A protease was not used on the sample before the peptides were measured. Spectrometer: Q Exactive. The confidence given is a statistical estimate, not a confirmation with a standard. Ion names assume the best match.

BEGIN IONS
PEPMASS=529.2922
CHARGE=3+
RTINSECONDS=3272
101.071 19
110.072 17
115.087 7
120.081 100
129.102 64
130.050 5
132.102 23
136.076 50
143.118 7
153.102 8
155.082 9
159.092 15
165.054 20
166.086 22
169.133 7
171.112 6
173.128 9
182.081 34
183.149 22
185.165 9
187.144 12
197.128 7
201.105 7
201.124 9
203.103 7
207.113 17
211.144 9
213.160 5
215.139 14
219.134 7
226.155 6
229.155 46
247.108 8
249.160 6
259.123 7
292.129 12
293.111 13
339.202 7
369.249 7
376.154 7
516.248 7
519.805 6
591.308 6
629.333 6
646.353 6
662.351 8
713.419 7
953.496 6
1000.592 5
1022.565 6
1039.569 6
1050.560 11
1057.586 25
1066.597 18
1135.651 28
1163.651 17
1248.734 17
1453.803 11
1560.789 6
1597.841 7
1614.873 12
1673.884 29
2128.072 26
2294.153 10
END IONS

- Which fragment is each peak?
  101.071  imm. Q
120.081  imm. F
136.076  imm. Y
182.081  y1
207.113  a2
292.129  y2-H2O
293.111  y2-NH3
339.202  internal PIQ
591.308  b5
662.351  b6
953.496  b8
1066.597  b9
1135.651  a10
1163.651  b10

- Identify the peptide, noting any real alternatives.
  FSDKIAKYIPIQY
Assignment confidence: 99%

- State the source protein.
  Kappa-casein (CSN3, P02668, Bos taurus), residues 39 to 51.

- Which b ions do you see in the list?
  b5, b6, b8, b9 and b10.

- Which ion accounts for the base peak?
  Peak at m/z 120.081, assigned imm. F: the immonium ion of phenylalanine.